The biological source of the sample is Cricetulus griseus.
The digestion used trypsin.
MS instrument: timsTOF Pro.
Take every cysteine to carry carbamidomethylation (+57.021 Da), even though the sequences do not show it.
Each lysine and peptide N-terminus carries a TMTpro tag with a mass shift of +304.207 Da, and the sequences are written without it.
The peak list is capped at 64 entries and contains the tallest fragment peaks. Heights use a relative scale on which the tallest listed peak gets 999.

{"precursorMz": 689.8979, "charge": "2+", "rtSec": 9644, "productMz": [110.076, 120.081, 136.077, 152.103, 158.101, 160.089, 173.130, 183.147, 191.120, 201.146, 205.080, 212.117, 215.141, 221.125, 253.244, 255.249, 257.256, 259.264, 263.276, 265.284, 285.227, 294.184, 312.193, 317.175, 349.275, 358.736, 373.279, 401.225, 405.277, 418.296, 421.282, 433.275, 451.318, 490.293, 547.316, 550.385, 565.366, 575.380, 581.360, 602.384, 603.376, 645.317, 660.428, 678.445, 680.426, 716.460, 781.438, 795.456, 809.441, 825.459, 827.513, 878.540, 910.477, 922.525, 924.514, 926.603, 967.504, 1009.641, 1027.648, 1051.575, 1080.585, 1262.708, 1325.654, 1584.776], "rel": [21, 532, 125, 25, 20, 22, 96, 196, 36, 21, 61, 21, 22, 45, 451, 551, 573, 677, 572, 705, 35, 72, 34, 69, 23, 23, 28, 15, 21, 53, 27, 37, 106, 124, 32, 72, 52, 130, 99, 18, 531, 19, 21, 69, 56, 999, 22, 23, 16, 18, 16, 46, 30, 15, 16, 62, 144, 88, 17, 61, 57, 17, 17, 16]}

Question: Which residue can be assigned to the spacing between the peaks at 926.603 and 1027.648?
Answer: The spacing comes out at 101.045. That corresponds to threonine (T), residue mass 101.048.

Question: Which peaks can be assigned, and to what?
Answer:
205.080,y2
433.275,b1
490.293,b2
603.376,b3
716.460,b4
926.603,b6
1027.648,b7
645.317,y6-H2O
1009.641,b7-H2O
405.277,a1
575.380,a3
312.193,int. PLT
120.081,imm F

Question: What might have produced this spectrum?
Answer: QGLLPLTFAD, probability 99%

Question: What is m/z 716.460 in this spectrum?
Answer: The peak at m/z 716.460 is b4: the first 4 residues (QGLL), charge 1+.

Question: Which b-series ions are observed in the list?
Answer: b1, b2, b3, b4, b6 and b7.

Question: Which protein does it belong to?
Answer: Aconitate hydratase, mitochondrial (LOC100753154, A0A9J7KFG6), residues 699 to 708 (other genes whose proteins hold it: 4).

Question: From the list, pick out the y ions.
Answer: y2.